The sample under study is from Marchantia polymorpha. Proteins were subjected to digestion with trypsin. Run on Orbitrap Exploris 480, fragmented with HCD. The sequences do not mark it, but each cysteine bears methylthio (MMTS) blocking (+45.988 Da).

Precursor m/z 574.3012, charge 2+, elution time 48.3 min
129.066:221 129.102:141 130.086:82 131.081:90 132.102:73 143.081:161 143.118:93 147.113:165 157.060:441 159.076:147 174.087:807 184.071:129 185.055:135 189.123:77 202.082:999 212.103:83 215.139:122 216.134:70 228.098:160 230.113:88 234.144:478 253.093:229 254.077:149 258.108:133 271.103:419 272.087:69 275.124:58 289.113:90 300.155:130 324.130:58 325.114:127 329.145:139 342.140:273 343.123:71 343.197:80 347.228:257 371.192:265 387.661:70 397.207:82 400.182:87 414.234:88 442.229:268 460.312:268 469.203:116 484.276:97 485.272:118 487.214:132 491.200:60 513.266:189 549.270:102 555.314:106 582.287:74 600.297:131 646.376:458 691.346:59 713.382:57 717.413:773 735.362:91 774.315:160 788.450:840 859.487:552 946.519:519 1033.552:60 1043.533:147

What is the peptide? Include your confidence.
NSSAAAADLISK (almost certain)

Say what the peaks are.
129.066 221 none
129.102 141 y1-H2O
130.086 82 y1-NH3
131.081 90 int. SA-CO
132.102 73 none
143.081 161 int. AA
143.118 93 none
147.113 165 y1
157.060 441 none
159.076 147 int. SA
174.087 807 a2
184.071 129 b2-H2O
185.055 135 b2-NH3
189.123 77 none
202.082 999 b2
212.103 83 int. SAA-H2O
215.139 122 none
216.134 70 y2-H2O
228.098 160 none
230.113 88 int. SAA
234.144 478 y2
253.093 229 none
254.077 149 none
258.108 133 int. AAD
271.103 419 b3-H2O
272.087 69 b3-NH3
275.124 58 none
289.113 90 b3
300.155 130 int. ADL
324.130 58 none
325.114 127 none
329.145 139 int. AAAD
342.140 273 b4-H2O
343.123 71 b4-NH3
343.197 80 none
347.228 257 y3
371.192 265 int. AADL
387.661 70 none
397.207 82 none
400.182 87 none
414.234 88 none
442.229 268 none
460.312 268 y4
469.203 116 none
484.276 97 none
485.272 118 none
487.214 132 none
491.200 60 none
513.266 189 none
549.270 102 none
555.314 106 none
582.287 74 none
600.297 131 none
646.376 458 y6
691.346 59 none
713.382 57 none
717.413 773 y7
735.362 91 none
774.315 160 none
788.450 840 y8
859.487 552 y9
946.519 519 y10
1033.552 60 y11
1043.533 147 none

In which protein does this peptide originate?
Uncharacterized protein (AXG93_2167s1190, A0A176W438), residues 444 to 455.